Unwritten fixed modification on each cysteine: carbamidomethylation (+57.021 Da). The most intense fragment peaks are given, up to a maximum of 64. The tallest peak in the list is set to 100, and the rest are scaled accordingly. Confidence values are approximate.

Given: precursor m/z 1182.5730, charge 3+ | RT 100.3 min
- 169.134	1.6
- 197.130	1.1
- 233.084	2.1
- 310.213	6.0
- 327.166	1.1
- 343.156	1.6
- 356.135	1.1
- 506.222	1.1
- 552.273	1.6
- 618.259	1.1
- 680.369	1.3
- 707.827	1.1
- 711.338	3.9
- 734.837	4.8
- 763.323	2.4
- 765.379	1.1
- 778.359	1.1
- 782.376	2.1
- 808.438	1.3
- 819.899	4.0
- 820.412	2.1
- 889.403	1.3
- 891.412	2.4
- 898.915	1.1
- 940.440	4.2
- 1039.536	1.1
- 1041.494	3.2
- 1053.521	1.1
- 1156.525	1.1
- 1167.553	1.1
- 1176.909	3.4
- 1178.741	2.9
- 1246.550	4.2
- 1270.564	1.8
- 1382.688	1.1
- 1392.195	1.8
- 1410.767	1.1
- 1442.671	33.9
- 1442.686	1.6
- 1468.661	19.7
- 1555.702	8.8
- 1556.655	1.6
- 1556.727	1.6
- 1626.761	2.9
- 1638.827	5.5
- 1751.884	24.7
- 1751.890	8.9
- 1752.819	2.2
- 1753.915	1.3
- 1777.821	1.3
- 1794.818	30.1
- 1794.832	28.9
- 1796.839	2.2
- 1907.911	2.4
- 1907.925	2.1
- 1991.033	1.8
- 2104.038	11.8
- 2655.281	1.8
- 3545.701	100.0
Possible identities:
* DNLYEQKPEEPVPVIPAASPTNDTSAAGSSFASR [confident, 99%]
Mods: none | Precursor error: +0.4 ppm | Protein: Probable ADP-ribosylation factor GTPase-activating protein AGD9 (AGD9, Q9FIQ0) | Protein's organism: Arabidopsis thaliana | Residues whose order the peaks leave open: D1-L3, E5-Q6, P8-E10, P11-V12, P13-V14, P16-A17, P20-T21, S25-A26, G28-R34
Interpreted peaks: int. PV-CO (169.134), int. PV (197.130), int. PVI (310.213), int. PAAS (327.166), b3 (343.156), b4 (506.222), y7 (711.338), y15²⁺ (734.837), b6 (763.323), y16²⁺ (778.359), y8 (782.376), b14²⁺ (819.899), y19-NH3²⁺ (889.403), b7 (891.412), y10 (940.440), b19²⁺ (1039.536), y11 (1041.494), y12 (1156.525), precursor-NH3³⁺ (1176.909), b10 (1246.550), y13 (1270.564), b26²⁺ (1382.688), y28²⁺ (1392.195), b12 (1442.686), y15 (1468.661), y16 (1555.702), y17 (1626.761), b14 (1638.827), b15 (1751.884), y19-NH3 (1777.821), y19 (1794.832), y20 (1907.911), b18 (1991.033), y22 (2104.038), y27 (2655.281), precursor (3545.701)

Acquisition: The sample comes from Arabidopsis thaliana. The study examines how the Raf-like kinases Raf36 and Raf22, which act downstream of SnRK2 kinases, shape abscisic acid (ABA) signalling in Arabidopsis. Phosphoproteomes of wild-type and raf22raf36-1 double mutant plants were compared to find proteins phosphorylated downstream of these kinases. The enzyme used for digestion was trypsin. Note that the instrument was TripleTOF 5600.